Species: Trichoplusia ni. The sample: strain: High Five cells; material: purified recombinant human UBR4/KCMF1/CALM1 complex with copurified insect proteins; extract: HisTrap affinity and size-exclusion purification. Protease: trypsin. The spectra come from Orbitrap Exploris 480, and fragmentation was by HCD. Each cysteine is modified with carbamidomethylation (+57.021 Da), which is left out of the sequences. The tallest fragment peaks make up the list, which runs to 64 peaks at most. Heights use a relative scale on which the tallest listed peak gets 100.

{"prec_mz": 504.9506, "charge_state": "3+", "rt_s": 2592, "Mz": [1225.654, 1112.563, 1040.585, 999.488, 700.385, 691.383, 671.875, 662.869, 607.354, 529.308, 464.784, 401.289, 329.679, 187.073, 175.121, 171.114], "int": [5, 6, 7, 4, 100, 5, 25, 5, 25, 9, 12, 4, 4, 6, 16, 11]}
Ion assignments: 175.121 (y1), 401.289 (y3), 464.784 (y7 2+), 529.308 (y8 2+), 607.354 (y10 2+), 671.875 (y11 2+), 700.385 (y12 2+), 171.114 (b2), 1112.563 (b10), 1225.654 (b11), 1040.585 (y8-NH3), 662.869 (y11-H2O 2+), 691.383 (y12-H2O 2+), 187.073 (int GE)
Leading candidate: LGEGVEIREELLR
Assignment confidence: 0.99
Modified residues: none
Chemical formula: C65H113N19O22
Theoretical neutral mass: 1511.8308 Da
Mass error: -0.5 ppm
Protein: Uncharacterized protein LOC113491731 isoform X1 (LOC113491731, A0A7E5V8R6)
Taxon: Trichoplusia ni
Neutral mass: 1511.830 Da
Stretches of unproven order: G4-V5, I7-E10